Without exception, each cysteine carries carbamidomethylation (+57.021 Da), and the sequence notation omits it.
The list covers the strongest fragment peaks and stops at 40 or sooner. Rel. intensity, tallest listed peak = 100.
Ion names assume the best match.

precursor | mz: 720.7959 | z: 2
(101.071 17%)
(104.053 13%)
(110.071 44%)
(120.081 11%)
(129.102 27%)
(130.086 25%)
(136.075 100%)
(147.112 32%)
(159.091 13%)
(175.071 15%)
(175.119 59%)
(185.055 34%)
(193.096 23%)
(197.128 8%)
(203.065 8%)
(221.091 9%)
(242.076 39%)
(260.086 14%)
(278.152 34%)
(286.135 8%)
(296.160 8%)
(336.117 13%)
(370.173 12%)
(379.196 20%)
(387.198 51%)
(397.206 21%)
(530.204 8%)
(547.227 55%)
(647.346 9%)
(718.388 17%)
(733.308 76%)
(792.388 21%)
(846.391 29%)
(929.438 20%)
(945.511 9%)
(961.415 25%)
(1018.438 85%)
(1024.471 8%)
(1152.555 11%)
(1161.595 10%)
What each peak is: 136.075: Imm-Y, 159.091: Imm-W, 175.071: a2, 175.119: y1, 185.055: b2-H2O, 193.096: int(GY-CO), 203.065: b2, 221.091: int(GY), 242.076: b3-H2O, 260.086: b3, 336.117: int(YGD), 370.173: y3-NH3, 387.198: y3, 530.204: y4-NH3, 547.227: y4, 733.308: y5, 846.391: y6, 961.415: y7, 1018.438: y8
Assignment: DSGYGDIWCPDR (prob. 0.99)
Precursor mass error: -0.2 ppm | Precursor neutral mass: 1439.577 Da

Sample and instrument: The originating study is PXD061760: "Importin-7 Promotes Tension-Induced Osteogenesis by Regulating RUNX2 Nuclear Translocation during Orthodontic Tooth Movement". Organism: Rattus norvegicus. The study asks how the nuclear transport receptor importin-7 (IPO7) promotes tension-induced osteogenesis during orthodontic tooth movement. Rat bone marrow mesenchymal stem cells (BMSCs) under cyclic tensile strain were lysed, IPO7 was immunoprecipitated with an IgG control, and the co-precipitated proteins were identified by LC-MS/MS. BMSCs after 24 h cyclic tensile strain lysed in IP buffer; immunoprecipitation with anti-IPO7 or IgG on Protein A/G magnetic beads; LC-MS/MS on Q Exactive with HCD fragmentation. Experimental condition: material: bone marrow mesenchymal stem cells (lysate); pull-down: IgG control; extract: immunoprecipitate. Enzymatic digestion was performed using trypsin. The spectra were recorded on Q Exactive. Note that fragments of known charge are reported as if singly charged.